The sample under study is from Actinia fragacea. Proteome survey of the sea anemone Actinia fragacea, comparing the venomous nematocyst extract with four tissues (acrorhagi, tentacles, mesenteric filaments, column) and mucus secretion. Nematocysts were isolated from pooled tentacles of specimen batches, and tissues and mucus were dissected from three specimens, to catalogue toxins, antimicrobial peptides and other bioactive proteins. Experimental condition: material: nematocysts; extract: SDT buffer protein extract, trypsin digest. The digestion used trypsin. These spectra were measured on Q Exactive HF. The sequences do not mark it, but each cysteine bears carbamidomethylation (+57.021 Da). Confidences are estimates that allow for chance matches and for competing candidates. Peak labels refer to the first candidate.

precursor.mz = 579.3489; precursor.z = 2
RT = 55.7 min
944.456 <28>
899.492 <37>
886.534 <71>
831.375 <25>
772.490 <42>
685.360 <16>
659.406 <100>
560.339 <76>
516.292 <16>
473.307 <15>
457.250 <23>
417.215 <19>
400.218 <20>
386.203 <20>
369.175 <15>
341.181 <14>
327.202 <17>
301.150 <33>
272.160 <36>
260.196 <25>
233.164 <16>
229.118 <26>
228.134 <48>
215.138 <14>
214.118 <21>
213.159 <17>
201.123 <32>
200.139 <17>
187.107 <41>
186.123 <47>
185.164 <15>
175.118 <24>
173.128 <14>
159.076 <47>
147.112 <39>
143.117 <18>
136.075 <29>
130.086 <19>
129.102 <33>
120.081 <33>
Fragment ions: 129.10 y1-H2O, 130.09 y1-NH3, 147.11 y1, 159.08 b2, 185.16 internal LV-CO, 186.12 internal NV-CO, 187.11 internal VS, 200.14 internal LN-CO, 213.16 internal LV, 214.12 internal NV, 228.13 internal LN, 260.20 y2, 272.16 b3, 301.15 internal VSN, 327.20 internal NLV, 369.18 b4-NH3, 386.20 b4, 400.22 internal VSNV, 473.31 y4, 560.34 y5, 659.41 y6, 772.49 y7, 886.53 y8
Proposed peptide: TGLNLVSNVIK, high, 99%
Modified residues: none
Molecular formula: C51H92N14O16
Calculated mass: 1156.6816 Da
Bonds covered: 8 of 10
Source protein: Glycerol-3-phosphate dehydrogenase [NAD(+)] (LOC116306002, A0A6P8IWV4)
Protein positions: 172-182
Precursor neutral mass: 1156.683 Da
Residues whose order the peaks leave open: T1-G2, N8-V9